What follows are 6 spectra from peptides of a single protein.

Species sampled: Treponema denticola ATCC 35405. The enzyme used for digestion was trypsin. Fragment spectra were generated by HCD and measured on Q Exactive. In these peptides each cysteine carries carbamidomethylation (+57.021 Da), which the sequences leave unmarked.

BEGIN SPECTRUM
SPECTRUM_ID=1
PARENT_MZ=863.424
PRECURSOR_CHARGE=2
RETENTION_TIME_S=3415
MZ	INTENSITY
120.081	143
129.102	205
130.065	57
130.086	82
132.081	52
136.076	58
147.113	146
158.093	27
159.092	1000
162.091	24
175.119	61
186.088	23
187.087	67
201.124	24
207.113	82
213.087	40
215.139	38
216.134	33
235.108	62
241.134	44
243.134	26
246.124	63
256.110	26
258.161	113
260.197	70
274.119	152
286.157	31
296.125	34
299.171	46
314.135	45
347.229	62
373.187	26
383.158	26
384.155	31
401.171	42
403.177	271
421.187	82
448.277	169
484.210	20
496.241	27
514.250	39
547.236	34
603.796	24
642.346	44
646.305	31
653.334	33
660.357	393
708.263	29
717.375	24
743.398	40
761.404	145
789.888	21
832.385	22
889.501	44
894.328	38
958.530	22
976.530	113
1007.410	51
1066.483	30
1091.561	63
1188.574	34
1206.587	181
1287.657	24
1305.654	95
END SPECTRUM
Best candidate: FSWVDDSKTPDTSLK
Reliability: 99%
Could also be: nothing close
What each peak is: 120.081: F immonium, 129.102: y1-H2O, 130.086: y1-NH3, 147.113: y1, 159.092: W immonium, 201.124: internal-SL, 207.113: a2, 213.087: internal-PD, 216.134: internal-SK, 235.108: b2, 246.124: internal-SW-CO, 256.110: internal-SW-H2O, 258.161: internal-WV-CO, 260.197: y2, 274.119: internal-SW, 286.157: internal-WV, 296.125: internal-TPD-H2O, 314.135: internal-TPD, 347.229: y3, 373.187: internal-SWV, 403.177: b3-H2O, 421.187: b3, 448.277: y4, 514.250: internal-PDTSL, 603.796: y11 2+, 642.346: y6-H2O, 653.334: y12 2+, 660.357: y6, 743.398: y7-H2O, 761.404: y7, 789.888: y14 2+, 889.501: y8, 958.530: y9-H2O, 976.530: y9, 1066.483: b9, 1091.561: y10, 1188.574: y11-H2O, 1206.587: y11, 1305.654: y12

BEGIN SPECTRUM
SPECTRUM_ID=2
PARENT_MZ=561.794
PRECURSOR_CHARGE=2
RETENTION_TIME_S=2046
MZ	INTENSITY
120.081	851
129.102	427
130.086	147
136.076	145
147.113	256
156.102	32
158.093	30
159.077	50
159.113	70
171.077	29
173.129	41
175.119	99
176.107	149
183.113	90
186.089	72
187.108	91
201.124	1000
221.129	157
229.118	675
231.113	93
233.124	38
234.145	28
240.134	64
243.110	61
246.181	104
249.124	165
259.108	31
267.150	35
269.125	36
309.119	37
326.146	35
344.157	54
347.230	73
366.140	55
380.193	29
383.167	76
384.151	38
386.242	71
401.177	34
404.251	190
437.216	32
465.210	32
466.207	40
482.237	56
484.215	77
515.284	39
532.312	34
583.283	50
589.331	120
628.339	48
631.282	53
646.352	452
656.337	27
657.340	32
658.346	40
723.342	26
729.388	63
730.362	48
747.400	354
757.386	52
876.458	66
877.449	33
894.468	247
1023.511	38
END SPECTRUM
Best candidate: VEFTGGQGTVK
Reliability: 99%
Could also be: nothing close
What each peak is: 120.081: F immonium, 129.102: y1-H2O, 130.086: y1-NH3, 147.113: y1, 158.093: internal-GQ-CO, 159.077: internal-TG, 186.089: internal-GQ, 201.124: a2, 221.129: internal-FT-CO, 229.118: b2, 231.113: internal-FT-H2O, 243.110: internal-GGQ, 246.181: y2, 249.124: internal-FT, 344.157: internal-TGGQ, 347.230: y3, 386.242: y4-H2O, 404.251: y4, 515.284: y5-NH3, 532.312: y5, 589.331: y6, 628.339: y7-H2O, 646.352: y7, 729.388: y8-H2O, 747.400: y8, 876.458: y9-H2O, 877.449: y9-NH3, 894.468: y9, 1023.511: y10

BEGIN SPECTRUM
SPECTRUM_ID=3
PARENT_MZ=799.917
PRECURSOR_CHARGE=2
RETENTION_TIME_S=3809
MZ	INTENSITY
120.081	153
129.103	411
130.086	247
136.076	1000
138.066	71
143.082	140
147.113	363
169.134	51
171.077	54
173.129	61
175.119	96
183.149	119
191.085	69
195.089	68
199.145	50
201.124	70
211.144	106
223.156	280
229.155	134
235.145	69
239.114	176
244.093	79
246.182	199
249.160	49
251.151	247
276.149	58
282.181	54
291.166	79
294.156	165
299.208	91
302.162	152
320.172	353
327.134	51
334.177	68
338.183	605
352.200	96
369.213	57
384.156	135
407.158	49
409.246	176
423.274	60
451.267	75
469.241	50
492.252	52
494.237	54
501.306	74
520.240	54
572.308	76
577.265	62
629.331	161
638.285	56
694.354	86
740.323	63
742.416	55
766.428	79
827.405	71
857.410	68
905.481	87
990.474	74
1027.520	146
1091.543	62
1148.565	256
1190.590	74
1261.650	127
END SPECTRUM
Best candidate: VTHLGADYLGYYVK
Reliability: 99%
Could also be: nothing close
What each peak is: 129.103: y1-H2O, 130.086: y1-NH3, 136.076: Y immonium, 147.113: y1, 173.129: a2, 201.124: b2, 223.156: internal-HL-CO, 229.155: y2-NH3, 239.114: internal-TH, 244.093: internal-GAD, 246.182: y2, 251.151: internal-HL, 320.172: b3-H2O, 327.134: internal-YY, 334.177: internal-YLG, 338.183: b3, 352.200: internal-THL, 384.156: internal-GYY, 407.158: internal-GADY, 409.246: y3, 423.274: a4, 451.267: b4, 572.308: y4, 629.331: y5, 694.354: b7, 742.416: y6, 857.410: b8, 905.481: y7, 1027.520: b10, 1091.543: y9, 1148.565: y10, 1190.590: b11, 1261.650: y11

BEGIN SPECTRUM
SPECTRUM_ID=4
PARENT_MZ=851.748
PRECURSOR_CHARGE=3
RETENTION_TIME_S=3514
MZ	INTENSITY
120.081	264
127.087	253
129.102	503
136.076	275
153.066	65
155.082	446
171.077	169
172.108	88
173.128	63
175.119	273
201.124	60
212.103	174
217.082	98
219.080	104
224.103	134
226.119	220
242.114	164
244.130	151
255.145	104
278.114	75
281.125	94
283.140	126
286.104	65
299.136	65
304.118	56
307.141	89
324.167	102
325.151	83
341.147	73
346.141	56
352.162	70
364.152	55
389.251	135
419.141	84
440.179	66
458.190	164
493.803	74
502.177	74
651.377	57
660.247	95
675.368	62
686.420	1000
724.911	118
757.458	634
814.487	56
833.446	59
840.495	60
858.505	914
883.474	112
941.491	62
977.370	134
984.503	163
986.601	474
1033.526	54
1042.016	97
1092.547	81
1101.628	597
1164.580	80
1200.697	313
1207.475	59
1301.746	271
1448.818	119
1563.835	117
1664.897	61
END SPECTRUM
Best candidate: AGPGSTDSDTTDFTVDKTAPTVTIR
Reliability: 99%
Could also be: nothing close
What each peak is: 120.081: F immonium, 127.087: internal-GP-CO, 155.082: internal-GP, 173.128: internal-TV-CO, 175.119: y1, 201.124: internal-TV, 212.103: internal-GPG, 217.082: internal-TD, 224.103: internal-PGS-H2O, 226.119: b3, 242.114: internal-PGS, 244.130: internal-DK, 255.145: a4, 283.140: b4, 299.136: internal-GPGS, 346.141: internal-TDF-H2O, 352.162: b5-H2O, 364.152: internal-TDF, 389.251: y3, 419.141: internal-TDSD, 458.190: internal-PGSTD, 493.803: y9 2+, 651.377: y12 2+, 686.420: y6, 724.911: y13 2+, 757.458: y7, 840.495: y8-H2O, 858.505: y8, 883.474: y16 2+, 984.503: y18 2+, 986.601: y9, 1042.016: y19 2+, 1092.547: y20 2+, 1101.628: y10, 1200.697: y11, 1301.746: y12, 1448.818: y13, 1563.835: y14, 1664.897: y15

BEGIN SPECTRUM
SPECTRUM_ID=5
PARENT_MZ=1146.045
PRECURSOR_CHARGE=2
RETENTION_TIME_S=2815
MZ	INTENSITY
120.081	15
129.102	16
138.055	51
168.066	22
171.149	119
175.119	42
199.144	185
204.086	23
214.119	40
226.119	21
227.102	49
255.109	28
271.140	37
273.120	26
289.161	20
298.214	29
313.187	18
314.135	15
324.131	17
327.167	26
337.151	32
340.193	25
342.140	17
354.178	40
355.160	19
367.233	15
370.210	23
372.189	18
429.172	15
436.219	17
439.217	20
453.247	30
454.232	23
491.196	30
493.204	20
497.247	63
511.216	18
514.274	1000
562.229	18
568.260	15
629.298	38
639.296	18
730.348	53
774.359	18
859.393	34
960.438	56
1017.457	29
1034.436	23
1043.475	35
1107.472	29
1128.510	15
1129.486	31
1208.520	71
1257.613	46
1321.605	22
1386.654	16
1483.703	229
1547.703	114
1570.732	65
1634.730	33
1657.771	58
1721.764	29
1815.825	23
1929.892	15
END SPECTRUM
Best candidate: VVVNGTSSPEITM[Oxidation]TETDPQNR
Reliability: 99%
Could also be: nothing close
What each peak is: 171.149: a2, 175.119: y1, 199.144: b2, 214.119: internal-VN, 226.119: internal-PQ, 227.102: internal-PE, 255.109: internal-NGT-H2O, 271.140: internal-VNG, 273.120: internal-NGT, 289.161: y2, 298.214: b3, 313.187: internal-VVN, 314.135: internal-SPE, 370.210: internal-VVNG, 372.189: internal-VNGT, 497.247: y4-NH3, 514.274: y4, 629.298: y5, 730.348: y6, 774.359: y13 2+, 859.393: y7, 960.438: y8, 1043.475: y9-CH4SO, 1107.472: y9, 1208.520: y10, 1257.613: y11-CH4SO, 1321.605: y11, 1386.654: y12-CH4SO, 1483.703: y13-CH4SO, 1547.703: y13, 1570.732: y14-CH4SO, 1634.730: y14, 1657.771: y15-CH4SO, 1721.764: y15, 1815.825: y17-CH4SO

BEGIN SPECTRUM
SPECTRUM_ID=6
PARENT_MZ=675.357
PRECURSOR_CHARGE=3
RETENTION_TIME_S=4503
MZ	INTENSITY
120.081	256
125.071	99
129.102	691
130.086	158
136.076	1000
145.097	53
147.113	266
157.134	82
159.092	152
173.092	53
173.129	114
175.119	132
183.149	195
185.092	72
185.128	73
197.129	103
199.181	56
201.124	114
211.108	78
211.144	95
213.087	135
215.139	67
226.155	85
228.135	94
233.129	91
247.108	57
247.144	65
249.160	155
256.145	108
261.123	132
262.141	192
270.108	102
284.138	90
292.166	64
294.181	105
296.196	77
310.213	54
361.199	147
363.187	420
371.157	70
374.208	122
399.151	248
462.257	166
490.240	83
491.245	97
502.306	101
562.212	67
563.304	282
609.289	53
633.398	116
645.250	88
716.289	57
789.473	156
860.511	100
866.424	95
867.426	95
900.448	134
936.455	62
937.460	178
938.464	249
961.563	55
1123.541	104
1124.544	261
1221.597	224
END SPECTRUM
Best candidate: KYPIPDGEYTAILTVTDK
Reliability: 99%
Could also be: nothing close
What each peak is: 129.102: y1-H2O, 130.086: y1-NH3, 136.076: Y immonium, 147.113: y1, 173.092: y3-H2O 2+, 262.141: y2, 270.108: internal-PDG, 292.166: b2, 363.187: y3, 374.208: internal-YPI, 399.151: internal-PDGE, 462.257: y4, 502.306: b4, 562.212: internal-PDGEY, 563.304: y5, 609.289: internal-PIPDGE, 789.473: y7, 860.511: y8, 900.448: b8, 961.563: y9

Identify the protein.
Uncharacterized protein (TDE_2708, Q73J68).